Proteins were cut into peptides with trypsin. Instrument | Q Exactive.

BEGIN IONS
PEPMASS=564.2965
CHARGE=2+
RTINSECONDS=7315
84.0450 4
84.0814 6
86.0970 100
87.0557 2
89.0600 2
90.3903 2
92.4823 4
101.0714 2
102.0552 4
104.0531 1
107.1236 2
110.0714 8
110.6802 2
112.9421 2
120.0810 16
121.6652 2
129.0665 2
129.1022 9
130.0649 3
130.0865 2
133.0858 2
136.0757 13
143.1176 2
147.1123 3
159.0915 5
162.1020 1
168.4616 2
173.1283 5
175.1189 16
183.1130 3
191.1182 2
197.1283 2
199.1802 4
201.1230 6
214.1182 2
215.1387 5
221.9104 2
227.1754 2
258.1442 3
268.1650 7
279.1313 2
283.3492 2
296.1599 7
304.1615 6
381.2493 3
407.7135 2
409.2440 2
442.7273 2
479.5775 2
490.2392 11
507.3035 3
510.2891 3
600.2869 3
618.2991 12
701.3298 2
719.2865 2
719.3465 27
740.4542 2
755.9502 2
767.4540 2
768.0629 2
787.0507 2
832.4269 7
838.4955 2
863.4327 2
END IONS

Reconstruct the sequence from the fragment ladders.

The 2+ precursor at m/z 564.2965 corresponds to a neutral mass of 1126.578 Da.

For the y series, read from the C-terminus and start from water plus a proton (19.018):
y1 175.1189: +156.1011 = R
y2 304.1615: +129.0426 = E
y3 490.2392: +186.0777 = W
y4 618.2991: +128.0599 = Q
y5 719.3465: +101.0474 = T
y6 832.4269: +113.0804 = L/I
From the last y ion to the whole peptide (MH+): 295.16 = unidentified residues

b ladder, read from the N-terminal end, beginning with a proton (1.007):
b ion 296.1599: +295.1526 = unidentified residues
b ion 409.2440: +113.0841 = L/I
b ion 510.2891: +101.0451 = T

Partial sequence: (295.1526 Da)LTQWER. I and L are not distinguished.

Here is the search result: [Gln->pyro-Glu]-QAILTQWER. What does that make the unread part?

[Gln->pyro-Glu]-QAI weighs 295.153, for the gap of 295.1526.
Peptide mass: 1126.577 Da (calculated).

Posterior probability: 99%
Ions assigned:
175.1189  y1
304.1615  y2
490.2392  y3
618.2991  y4
719.3465  y5
832.4269  y6
296.1599  b3
409.2440  b4
510.2891  b5
600.2869  y4-H2O
701.3298  y5-H2O
407.7135  y6-H2O^2
279.1313  b3-NH3
84.0450  a1
268.1650  a3
381.2493  a4
197.1283  internal LT-H2O
199.1802  internal IL-CO
215.1387  internal LT
227.1754  internal IL
86.0970  L/I immonium
101.0714  Q immonium
102.0552  E immonium
159.0915  W immonium